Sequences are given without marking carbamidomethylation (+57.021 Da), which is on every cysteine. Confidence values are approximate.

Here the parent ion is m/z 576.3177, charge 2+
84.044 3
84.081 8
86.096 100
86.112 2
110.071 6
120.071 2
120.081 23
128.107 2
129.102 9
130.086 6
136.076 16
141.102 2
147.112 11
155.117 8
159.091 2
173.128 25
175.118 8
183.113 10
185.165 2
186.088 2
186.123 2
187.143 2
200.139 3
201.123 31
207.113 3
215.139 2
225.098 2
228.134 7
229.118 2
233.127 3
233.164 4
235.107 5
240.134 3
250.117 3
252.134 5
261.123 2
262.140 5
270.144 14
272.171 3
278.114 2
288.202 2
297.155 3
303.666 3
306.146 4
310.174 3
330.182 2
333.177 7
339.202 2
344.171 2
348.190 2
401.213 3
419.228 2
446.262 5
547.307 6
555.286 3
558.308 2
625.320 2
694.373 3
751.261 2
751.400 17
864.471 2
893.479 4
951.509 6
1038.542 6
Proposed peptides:
* ISSIGFTLADK (99%)
Mods: none
Chemical formula: C52H86N12O17
Theoretical neutral mass: 1150.6234 Da
Mass error: -2.2 ppm
Cleavages seen: 10 of 10
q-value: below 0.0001
Protein's organism: Homo sapiens
Stretches of unproven order: none
Assignments:
- 84.08: K-NH3 immonium
- 86.10: L/I immonium
- 120.08: F immonium
- 129.10: y1-H2O
- 130.09: y1-NH3
- 147.11: y1
- 173.13: a2
- 183.11: b2-H2O
- 187.14: int. TL-CO
- 201.12: b2
- 215.14: int. TL
- 262.14: y2
- 270.14: b3-H2O
- 306.15: int. GFT
- 333.18: y3
- 419.23: int. IGFT
- 446.26: y4
- 547.31: y5
- 694.37: y6
- 751.40: y7
- 864.47: y8
- 951.51: y9
- 1038.54: y10

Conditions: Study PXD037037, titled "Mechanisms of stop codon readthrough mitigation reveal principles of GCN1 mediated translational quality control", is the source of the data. Species listed for the study: Caenorhabditis elegans and Homo sapiens. The sample was digested using trypsin. Run on Q Exactive HF, fragmented with HCD.